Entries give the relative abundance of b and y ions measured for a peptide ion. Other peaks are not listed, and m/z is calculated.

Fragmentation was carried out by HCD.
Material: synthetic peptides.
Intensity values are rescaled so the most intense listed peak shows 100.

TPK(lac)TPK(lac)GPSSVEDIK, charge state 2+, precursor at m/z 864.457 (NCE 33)
147.113 10 "y1", 199.108 5 "b2", 260.197 17 "y2", 375.224 6 "y3", 399.224 42 "b3",
427.735 1 "b7^2", 466.240 1 "y9^2", 476.261 1 "b8^2", 500.271 35 "b4", 504.266 6 "y4",
519.777 1 "b9^2", 563.293 1 "b10^2", 566.298 1 "y10^2", 603.335 3 "y5", 614.825 17 "y11^2",
665.348 3 "y12^2", 690.367 4 "y6", 765.406 1 "y13^2", 777.399 2 "y7", 797.440 5 "b6",
813.933 11 "y14^2", 874.452 12 "y8", 931.473 35 "y9", 1038.547 1 "b9", 1125.579 1 "b10",
1131.589 8 "y10", 1224.647 1 "b11", 1228.642 100 "y11", 1329.690 26 "y12", 1468.717 4 "b13",
1529.806 6 "y13", 1581.801 1 "b14"

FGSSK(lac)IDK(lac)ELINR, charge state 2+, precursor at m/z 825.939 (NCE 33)
175.119 13 "y1", 205.097 17 "b2", 289.162 30 "y2", 292.129 8 "b3", 379.161 2 "b4",
402.246 22 "y3", 422.748 1 "y6^2", 515.330 24 "y4", 579.277 6 "b5", 636.862 2 "y9^2",
644.373 22 "y5", 680.378 1 "y10^2", 692.361 2 "b6", 752.404 1 "y12^2", 807.388 2 "b7",
844.489 41 "y6", 959.516 100 "y7", 1007.504 1 "b8", 1072.600 82 "y8", 1136.547 2 "b9",
1249.631 1 "b10", 1272.716 20 "y9", 1359.748 13 "y10", 1446.780 5 "y11", 1503.801 4 "y12"

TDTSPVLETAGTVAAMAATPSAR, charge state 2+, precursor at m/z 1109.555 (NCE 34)
175.119 49 "y1", 217.082 16 "b2", 318.130 8 "b3", 430.241 54 "y4", 502.214 8 "b5",
531.289 24 "y5", 602.326 17 "y6", 673.363 29 "y7", 804.403 23 "y8", 875.440 28 "y9",
946.477 60 "y10", 1045.546 32 "y11", 1146.594 33 "y12", 1203.615 100 "y13", 1274.652 68 "y14",
1375.700 94 "y15", 1504.742 76 "y16", 1617.827 44 "y17", 1716.895 10 "y18", 1813.948 17 "y19"

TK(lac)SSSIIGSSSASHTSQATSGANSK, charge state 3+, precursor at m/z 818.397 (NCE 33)
147.113 17 "y1", 234.145 29 "y2", 302.171 88 "b2", 348.188 15 "y3", 389.203 44 "b3",
476.235 10 "b4", 476.246 10 "y5", 563.278 25 "y6", 594.784 14 "y12^2", 664.326 23 "y7",
676.351 11 "b6", 735.363 15 "y8", 760.850 13 "y16^2", 804.366 21 "y17^2", 832.877 100 "y18^2",
889.419 85 "y19^2", 945.956 25 "b19^2", 945.961 25 "y20^2", 950.454 19 "y10", 1032.993 27 "y22^2",
1051.501 38 "y11", 1076.509 85 "y23^2", 1188.560 16 "y12", 1275.592 34 "y13", 1433.661 17 "y15",
1520.694 15 "y16", 1664.747 24 "y18"

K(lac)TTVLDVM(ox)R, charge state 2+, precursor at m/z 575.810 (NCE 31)
175.119 27 "y1", 302.171 67 "b2", 322.154 7 "y2", 374.705 1 "y6^2", 403.219 44 "b3",
421.223 20 "y3", 425.229 1 "y7^2", 502.287 8 "b4", 536.250 40 "y4", 615.371 3 "b5",
649.334 71 "y5", 730.398 3 "b6", 748.402 36 "y6", 849.450 100 "y7", 950.498 46 "y8"

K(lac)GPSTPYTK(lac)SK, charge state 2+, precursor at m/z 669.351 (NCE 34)
147.113 10 "y1", 234.145 8 "y2", 258.145 23 "b2", 355.198 11 "b3", 398.216 5 "y6^2",
434.261 9 "y3", 535.309 12 "y4", 540.782 8 "y9^2", 543.277 7 "b5", 698.372 5 "y5",
795.425 100 "y6", 896.472 15 "y7", 904.441 3 "b8", 983.504 17 "y8", 1080.557 29 "y9",
1137.579 57 "y10"